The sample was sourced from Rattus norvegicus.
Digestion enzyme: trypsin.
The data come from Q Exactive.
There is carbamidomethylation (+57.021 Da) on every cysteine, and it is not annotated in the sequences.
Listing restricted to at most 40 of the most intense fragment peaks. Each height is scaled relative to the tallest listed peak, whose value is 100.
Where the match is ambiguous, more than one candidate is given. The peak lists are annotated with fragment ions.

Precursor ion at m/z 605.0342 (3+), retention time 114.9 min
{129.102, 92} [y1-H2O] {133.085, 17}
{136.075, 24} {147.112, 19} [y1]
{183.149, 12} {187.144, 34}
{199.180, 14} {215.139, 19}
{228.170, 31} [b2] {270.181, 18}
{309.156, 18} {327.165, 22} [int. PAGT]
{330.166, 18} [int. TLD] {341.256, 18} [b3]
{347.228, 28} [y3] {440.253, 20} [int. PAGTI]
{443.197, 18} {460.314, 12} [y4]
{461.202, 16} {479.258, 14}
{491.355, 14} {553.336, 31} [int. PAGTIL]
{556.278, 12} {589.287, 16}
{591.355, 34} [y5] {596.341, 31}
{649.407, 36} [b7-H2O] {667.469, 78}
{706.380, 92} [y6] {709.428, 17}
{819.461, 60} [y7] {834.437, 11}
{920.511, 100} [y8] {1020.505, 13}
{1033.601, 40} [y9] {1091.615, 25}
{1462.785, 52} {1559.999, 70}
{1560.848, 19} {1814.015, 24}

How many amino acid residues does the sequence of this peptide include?
17 residues long.

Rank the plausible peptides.
VKIPAGTILTLDMLTVK (99%)